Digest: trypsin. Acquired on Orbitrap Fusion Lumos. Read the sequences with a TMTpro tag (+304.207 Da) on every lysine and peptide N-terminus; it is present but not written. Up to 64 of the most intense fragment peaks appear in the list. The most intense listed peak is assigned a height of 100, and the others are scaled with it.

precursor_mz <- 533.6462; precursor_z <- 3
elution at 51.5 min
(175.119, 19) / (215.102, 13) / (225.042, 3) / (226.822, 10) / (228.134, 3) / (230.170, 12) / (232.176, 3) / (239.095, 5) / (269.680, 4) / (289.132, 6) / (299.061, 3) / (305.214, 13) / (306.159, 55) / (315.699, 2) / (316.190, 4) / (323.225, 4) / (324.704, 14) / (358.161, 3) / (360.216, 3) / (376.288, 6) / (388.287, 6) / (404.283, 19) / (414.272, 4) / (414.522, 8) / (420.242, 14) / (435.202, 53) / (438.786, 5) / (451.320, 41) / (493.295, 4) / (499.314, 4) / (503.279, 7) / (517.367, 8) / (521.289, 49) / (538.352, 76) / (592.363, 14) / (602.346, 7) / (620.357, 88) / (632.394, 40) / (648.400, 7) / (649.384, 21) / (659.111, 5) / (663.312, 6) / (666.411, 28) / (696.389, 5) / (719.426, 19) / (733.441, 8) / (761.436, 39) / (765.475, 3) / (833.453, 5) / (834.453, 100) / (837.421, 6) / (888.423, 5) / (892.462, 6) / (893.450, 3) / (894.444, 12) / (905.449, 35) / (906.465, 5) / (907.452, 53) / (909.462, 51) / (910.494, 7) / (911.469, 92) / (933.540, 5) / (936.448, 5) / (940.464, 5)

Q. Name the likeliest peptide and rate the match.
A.
1. DTVVDVQSK 99%

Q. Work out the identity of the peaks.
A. 215.102 internal-VD; 228.134 internal-VQ; 269.680 y2^2+; 305.214 cleaved tag; 324.704 y3-H2O^2+; 360.216 y7^3+; 420.242 b1; 451.320 y1; 493.295 a2; 503.279 b2-H2O; 521.289 b2; 538.352 y2; 592.363 a3; 602.346 b3-H2O; 620.357 b3; 648.400 y3-H2O; 649.384 y3-NH3; 666.411 y3; 719.426 b4; 765.475 y4; 834.453 b5